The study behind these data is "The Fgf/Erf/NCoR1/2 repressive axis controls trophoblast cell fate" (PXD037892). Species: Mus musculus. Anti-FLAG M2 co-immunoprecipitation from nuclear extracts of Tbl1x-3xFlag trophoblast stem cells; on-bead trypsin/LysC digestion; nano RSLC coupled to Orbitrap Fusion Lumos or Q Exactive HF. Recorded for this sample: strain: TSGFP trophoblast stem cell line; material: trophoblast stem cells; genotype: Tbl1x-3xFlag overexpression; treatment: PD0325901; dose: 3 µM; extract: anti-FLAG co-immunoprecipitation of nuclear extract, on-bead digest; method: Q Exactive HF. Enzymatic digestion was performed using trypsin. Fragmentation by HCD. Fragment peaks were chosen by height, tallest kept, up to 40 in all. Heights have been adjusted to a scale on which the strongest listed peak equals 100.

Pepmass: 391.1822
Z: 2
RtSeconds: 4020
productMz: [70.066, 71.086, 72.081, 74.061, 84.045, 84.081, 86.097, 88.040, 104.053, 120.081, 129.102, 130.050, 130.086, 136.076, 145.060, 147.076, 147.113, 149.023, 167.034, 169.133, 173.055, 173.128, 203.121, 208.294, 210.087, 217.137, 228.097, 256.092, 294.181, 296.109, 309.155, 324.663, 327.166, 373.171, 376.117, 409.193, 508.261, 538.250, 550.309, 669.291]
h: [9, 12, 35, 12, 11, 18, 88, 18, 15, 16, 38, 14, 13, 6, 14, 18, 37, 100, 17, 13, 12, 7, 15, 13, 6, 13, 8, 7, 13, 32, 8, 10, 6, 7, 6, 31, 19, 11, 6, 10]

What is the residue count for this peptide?
Peptide length = 7 residues.

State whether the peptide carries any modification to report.
Yes (methylthio (MMTS) blocking on C6).

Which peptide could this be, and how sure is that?
DGTVLC[Methylthio]K
Reliability: confident

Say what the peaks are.
L/I immonium 86.097
y1-H2O 129.102
y1 147.113
V immonium 72.081
y2 296.109
y3 409.193
y4 508.261
K-NH3 immonium 84.081
a1 88.040
a2 145.060
y1-NH3 130.086
b2 173.055
T immonium 74.061
y6-H2O++ 324.663
b3-H2O 256.092
b4 373.171